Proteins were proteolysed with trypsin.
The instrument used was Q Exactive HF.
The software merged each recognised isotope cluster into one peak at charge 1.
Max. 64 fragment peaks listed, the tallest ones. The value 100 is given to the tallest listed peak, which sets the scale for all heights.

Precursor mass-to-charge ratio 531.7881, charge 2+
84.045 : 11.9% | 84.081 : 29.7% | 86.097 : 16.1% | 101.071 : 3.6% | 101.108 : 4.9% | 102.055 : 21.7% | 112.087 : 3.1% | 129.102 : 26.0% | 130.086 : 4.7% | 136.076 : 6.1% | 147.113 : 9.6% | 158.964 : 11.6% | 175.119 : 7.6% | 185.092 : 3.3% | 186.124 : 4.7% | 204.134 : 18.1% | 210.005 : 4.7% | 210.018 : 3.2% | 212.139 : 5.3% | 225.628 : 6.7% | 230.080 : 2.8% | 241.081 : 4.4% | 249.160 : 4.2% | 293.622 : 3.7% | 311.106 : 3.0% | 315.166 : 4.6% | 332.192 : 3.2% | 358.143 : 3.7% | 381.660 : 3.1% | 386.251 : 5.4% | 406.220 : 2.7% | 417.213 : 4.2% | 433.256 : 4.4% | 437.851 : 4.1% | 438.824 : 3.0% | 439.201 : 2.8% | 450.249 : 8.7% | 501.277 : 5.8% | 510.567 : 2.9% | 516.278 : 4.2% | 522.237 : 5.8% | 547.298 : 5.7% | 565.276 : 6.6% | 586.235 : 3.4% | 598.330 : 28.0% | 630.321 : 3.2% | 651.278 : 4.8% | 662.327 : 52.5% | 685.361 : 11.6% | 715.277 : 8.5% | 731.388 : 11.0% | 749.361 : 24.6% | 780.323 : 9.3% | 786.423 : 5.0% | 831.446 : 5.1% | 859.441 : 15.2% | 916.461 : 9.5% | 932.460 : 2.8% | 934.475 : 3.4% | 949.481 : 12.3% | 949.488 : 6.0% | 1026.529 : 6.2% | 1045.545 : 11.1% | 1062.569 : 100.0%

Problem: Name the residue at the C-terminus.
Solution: Lysine, symbol K.

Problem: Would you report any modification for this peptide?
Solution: Modifications to report: none.

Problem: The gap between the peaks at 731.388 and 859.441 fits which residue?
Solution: The residue mass of glutamine (Q) is 128.059, which matches the gap of 128.053.

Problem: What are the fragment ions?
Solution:
* 84.045 = Q-NH3 immonium
* 84.081 = K-NH3 immonium
* 86.097 = L/I immonium
* 101.071 = Q immonium
* 101.108 = K immonium
* 112.087 = R-NH3 immonium
* 129.102 = y1-H2O
* 130.086 = y1-NH3
* 136.076 = Y immonium
* 147.113 = y1
* 186.124 = y2-H2O
* 204.134 = y2
* 249.160 = a2
* 315.166 = y3-NH3
* 332.192 = y3
* 433.256 = b3
* 516.278 = y5
* 547.298 = b4
* 630.321 = y6
* 731.388 = b6
* 786.423 = y7
* 831.446 = a7
* 859.441 = b7
* 916.461 = b8
* 932.460 = y8-NH3
* 949.488 = y8
* 1062.569 = precursor

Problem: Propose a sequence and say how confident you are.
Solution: IYRNPSQGK
Confidence: 99%

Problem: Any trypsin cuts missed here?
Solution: No cut occurred after R3, so the count is 1.

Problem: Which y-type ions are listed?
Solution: y1, y2, y3, y5, y6, y7 and y8.